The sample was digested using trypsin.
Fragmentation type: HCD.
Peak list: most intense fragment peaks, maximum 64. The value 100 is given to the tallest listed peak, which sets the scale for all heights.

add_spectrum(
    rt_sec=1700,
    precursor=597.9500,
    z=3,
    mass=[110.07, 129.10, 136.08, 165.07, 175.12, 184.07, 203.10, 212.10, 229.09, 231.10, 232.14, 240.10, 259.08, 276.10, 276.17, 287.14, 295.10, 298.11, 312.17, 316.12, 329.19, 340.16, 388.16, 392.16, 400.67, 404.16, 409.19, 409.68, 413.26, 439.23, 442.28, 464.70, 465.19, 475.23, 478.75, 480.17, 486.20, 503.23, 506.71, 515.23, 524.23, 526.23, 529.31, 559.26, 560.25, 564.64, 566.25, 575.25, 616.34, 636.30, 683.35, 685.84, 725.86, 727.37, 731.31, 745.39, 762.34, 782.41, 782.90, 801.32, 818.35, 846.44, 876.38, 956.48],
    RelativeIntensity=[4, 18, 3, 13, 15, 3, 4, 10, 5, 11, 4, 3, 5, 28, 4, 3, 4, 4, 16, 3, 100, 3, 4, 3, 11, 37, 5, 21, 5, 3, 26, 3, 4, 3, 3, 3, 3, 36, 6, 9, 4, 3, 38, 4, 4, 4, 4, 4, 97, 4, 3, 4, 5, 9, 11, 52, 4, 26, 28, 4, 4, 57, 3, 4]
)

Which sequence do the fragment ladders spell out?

From precursor m/z 597.9500 and charge 3+, the neutral mass comes to 1790.828 Da.

y fragments, read from the C-terminus, starting with one water and one proton (19.018):
y1 175.12: +156.10 = R
y2 232.14: +57.02 = G
y3 329.19: +97.05 = P
y4 442.28: +113.09 = L/I
y5 529.31: +87.03 = S
y6 616.34: +87.03 = S
y7 745.39: +129.05 = E
y8 846.44: +101.05 = T
Final y -> MH+: 945.40 = a gap that this step does not resolve

b ions: N-terminus first, starting mass one proton (1.007):
b2 276.10: +275.09 = perhaps M(+15.99) + Q (order unknown)
b3 404.16: +128.06 = Q
b4 503.23: +99.07 = V
b5 560.25: +57.02 = G
b7 731.31: +171.06 = perhaps G + N (order unknown)
b8 818.35: +87.04 = S

From b 818.35, y 846.44 and the neutral mass: 128.05 = Q

These singly charged ions give only part of the sequence: [275.09]QVG[171.06]SQTESSLPGR. L = Leu or Ile.

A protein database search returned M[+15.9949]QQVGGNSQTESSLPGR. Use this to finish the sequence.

The gap of 275.09 is M[+15.9949]Q, calculated 275.094.
The gap of 171.06 is GN, calculated 171.064.
Peptide mass: 1790.822 Da (calculated).

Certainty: 0.99
Annotated peaks:
175.12	y1
203.10	internal TE-CO
212.10	b2-CH4SO
229.09	internal GGN
231.10	internal TE
232.14	y2
259.08	b2-NH3
276.10	b2
312.17	y3-NH3
316.12	internal GGNS
329.19	y3
340.16	b3-CH4SO
404.16	b3
442.28	y4
475.23	a4
478.75	y9-H2O(2+)
486.20	b4-NH3
503.23	b4
529.31	y5
560.25	b5
616.34	y6
636.30	y13-H2O(2+)
685.84	y14-H2O(2+)
727.37	y7-H2O
731.31	b7
745.39	y7
801.32	b8-NH3
818.35	b8
846.44	y8
956.48	y9-H2O